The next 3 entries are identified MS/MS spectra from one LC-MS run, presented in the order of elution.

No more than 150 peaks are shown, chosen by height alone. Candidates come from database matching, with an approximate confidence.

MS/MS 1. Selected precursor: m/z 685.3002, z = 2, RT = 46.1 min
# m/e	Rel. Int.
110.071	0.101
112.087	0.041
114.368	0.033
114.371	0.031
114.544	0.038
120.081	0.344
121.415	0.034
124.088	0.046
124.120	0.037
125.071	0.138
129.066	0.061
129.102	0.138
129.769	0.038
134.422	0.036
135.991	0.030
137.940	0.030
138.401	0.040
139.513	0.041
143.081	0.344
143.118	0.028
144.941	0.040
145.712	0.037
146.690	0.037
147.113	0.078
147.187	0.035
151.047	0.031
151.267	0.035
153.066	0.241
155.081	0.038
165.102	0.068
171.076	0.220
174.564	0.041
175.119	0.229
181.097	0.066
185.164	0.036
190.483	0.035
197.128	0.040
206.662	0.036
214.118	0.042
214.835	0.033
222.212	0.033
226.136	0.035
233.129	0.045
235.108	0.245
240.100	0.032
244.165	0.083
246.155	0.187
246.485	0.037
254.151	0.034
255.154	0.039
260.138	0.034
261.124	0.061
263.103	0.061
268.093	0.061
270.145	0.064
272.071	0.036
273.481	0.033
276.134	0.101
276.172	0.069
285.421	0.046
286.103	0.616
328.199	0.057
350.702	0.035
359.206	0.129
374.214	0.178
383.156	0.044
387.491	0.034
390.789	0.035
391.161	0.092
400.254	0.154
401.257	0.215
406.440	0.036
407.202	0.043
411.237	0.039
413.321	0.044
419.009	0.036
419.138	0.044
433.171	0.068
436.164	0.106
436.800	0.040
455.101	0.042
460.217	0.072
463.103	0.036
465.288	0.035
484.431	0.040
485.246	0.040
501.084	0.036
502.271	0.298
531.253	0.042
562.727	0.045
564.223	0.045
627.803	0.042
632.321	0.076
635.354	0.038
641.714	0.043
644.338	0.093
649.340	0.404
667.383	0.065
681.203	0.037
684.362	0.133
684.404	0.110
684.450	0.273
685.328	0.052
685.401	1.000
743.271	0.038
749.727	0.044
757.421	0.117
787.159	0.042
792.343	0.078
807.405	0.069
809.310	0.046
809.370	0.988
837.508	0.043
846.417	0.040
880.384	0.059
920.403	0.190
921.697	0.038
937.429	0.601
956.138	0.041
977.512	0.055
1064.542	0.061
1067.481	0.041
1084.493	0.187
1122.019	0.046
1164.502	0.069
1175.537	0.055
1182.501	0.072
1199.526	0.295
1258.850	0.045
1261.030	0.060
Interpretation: (ac)-GADFQC(cam)FQQAR, probability 99%
Interpreted peaks:
immonium R-NH3 112.09
immonium F 120.08
a2 143.08
b2-H2O 153.07
b2 171.08
y1 175.12
internal DF-CO 235.11
y2 246.16
internal DF 263.10
b3-H2O 268.09
internal FQ 276.13
b3 286.10
y3 374.21
internal DFQ 391.16
b4 433.17
internal FQC(cam) 436.16
y4-NH3 485.25
y4 502.27
internal QC(cam)FQ 564.22
y5 649.34
y6-NH3 792.34
y6 809.37
y7-NH3 920.40
y7 937.43
y8 1084.49
y9-NH3 1182.50
y9 1199.53

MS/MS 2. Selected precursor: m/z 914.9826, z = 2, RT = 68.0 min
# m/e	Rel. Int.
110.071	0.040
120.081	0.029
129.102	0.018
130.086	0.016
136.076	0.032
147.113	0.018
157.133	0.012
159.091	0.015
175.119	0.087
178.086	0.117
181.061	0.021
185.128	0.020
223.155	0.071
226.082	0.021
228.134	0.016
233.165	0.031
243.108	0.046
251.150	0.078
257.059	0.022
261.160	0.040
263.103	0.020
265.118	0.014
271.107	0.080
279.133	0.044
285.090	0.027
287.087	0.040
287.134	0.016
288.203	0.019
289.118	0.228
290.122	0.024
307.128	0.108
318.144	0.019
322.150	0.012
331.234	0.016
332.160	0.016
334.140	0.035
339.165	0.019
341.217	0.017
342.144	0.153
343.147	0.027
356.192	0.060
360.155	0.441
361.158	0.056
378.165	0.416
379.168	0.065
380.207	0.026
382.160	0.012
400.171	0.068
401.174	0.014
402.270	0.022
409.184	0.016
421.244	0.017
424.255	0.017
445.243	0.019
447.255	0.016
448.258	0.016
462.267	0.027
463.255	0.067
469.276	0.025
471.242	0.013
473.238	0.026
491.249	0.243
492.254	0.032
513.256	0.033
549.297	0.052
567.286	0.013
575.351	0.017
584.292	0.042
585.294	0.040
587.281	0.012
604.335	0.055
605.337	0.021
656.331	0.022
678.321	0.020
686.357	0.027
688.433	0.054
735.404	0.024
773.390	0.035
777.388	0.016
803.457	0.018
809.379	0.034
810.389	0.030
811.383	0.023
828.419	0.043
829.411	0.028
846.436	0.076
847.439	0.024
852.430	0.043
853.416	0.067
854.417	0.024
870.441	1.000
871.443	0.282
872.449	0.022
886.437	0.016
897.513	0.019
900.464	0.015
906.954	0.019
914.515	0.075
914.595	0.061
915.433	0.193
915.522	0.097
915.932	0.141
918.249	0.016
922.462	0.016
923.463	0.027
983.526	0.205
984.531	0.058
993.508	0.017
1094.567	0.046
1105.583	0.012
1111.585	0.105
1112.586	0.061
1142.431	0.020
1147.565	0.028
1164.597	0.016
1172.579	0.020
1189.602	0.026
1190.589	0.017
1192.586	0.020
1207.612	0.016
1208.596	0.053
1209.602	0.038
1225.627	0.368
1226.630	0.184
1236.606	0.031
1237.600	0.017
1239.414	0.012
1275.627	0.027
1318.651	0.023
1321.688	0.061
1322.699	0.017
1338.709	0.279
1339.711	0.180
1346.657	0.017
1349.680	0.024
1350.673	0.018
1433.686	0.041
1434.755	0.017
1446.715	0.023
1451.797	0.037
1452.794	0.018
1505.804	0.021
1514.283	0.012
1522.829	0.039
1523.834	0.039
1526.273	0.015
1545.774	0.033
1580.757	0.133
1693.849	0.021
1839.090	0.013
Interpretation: (ac)-YTAILNQIPSHSSSIR, probability 99%
Interpreted peaks:
immonium H 110.07
immonium Y 136.08
internal AI-CO 157.13
y1 175.12
a1 178.09
internal AI 185.13
internal LN 228.13
internal NQ 243.11
a2 279.13
y2 288.20
b2-H2O 289.12
b2-H2O isotope 290.12
b2 307.13
internal PSH 322.15
internal ILN 341.22
internal LNQ 356.19
b3-H2O 360.16
b3-H2O isotope 361.16
b3 378.17
b3 isotope 379.17
internal PSHS 409.18
y4-NH3 445.24
y4 462.27
a4 463.26
internal ILNQ 469.28
b4-H2O 473.24
b4 491.25
b4 isotope 492.25
y5 549.30
b5 604.34
b5 isotope 605.34
y6 686.36
y7 773.39
b7-H2O 828.42
b7-NH3 829.41
b7 846.44
b7 isotope 847.44
y8-H2O 852.43
y8-NH3 853.42
y8-NH3 isotope 854.42
y8 870.44
y8 isotope 871.44
y8 2nd isotope 872.45
y9 983.53
y9 isotope 984.53
y10-NH3 1094.57
y10 1111.59
y10 isotope 1112.59
y11-H2O 1207.61
y11-NH3 1208.60
y11-NH3 isotope 1209.60
y11 1225.63
y11 isotope 1226.63
y12-NH3 1321.69
y12-NH3 isotope 1322.70
y12 1338.71
y12 isotope 1339.71
b12-H2O 1349.68
b12-H2O isotope 1350.67
y13 1451.80
y13 isotope 1452.79
y14-NH3 1505.80
y14 1522.83
y14 isotope 1523.83

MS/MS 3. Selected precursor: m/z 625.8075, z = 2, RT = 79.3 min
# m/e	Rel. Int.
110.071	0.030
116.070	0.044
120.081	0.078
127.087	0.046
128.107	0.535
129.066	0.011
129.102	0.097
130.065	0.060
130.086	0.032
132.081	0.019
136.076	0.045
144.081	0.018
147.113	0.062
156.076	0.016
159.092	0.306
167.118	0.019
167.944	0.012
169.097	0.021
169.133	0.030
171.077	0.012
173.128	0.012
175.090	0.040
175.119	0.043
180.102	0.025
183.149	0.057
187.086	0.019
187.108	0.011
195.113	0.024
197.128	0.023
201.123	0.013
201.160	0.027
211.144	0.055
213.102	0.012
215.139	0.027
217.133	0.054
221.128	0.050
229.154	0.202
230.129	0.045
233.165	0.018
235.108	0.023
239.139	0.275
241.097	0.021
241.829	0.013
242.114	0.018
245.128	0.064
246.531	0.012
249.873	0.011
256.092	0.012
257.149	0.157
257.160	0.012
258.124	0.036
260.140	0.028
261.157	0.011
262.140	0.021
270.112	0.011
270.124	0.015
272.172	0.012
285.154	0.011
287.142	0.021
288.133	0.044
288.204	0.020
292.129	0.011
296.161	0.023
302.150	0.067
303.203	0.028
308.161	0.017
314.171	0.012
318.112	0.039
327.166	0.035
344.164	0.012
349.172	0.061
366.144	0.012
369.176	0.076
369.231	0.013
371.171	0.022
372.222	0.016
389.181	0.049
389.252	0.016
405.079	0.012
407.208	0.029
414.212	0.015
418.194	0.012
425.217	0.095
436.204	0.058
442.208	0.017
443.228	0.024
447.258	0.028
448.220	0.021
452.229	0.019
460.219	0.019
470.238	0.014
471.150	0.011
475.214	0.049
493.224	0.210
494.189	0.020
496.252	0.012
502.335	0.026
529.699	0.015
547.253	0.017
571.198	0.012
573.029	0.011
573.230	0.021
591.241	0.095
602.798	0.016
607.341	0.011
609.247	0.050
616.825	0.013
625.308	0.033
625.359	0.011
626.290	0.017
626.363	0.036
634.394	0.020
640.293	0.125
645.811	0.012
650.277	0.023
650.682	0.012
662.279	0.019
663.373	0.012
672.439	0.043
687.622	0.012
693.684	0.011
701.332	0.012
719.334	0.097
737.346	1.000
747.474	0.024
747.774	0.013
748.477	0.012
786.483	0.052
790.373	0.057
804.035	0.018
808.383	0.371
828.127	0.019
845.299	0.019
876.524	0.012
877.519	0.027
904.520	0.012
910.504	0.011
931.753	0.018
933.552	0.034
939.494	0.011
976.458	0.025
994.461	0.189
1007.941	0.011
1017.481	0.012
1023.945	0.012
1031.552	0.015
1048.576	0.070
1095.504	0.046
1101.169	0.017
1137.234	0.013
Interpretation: (ac)-ITWAPFGSSDK, probability 99%
Interpreted peaks:
immonium F 120.08
a1 128.11
y1-H2O 129.10
y1-NH3 130.09
y1 147.11
immonium W 159.09
internal AP 169.10
internal PF-CO 217.13
a2 229.15
internal WA-CO 230.13
b2-H2O 239.14
internal PF 245.13
b2 257.15
internal WA 258.12
internal TW-CO 260.14
y2 262.14
internal TW-H2O 270.12
internal TW 288.13
internal FGS 292.13
internal PFG 302.15
y3 349.17
y7^2+ 369.18
internal PFGS 389.18
y4-H2O 418.19
b3-H2O 425.22
y4 436.20
b3 443.23
y5-H2O 475.21
y5 493.22
b4-H2O 496.25
internal PFGSSD 591.24
y6 640.29
y7-H2O 719.33
y7 737.35
y8-H2O 790.37
y8 808.38
y9-H2O 976.46
y9 994.46
y10 1095.50

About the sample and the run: Organism(s): Homo sapiens. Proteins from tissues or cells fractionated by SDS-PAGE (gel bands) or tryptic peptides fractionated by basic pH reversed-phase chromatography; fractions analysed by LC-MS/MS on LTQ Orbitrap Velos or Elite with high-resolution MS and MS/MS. Sample details: clinical group: histologically normal; time: adult; material: testis; extract: SDS-PAGE gel protein fractionation; method: gel fractionation, LTQ Orbitrap Elite; fraction: 03. Cleaved with trypsin. Fragmentation method: HCD.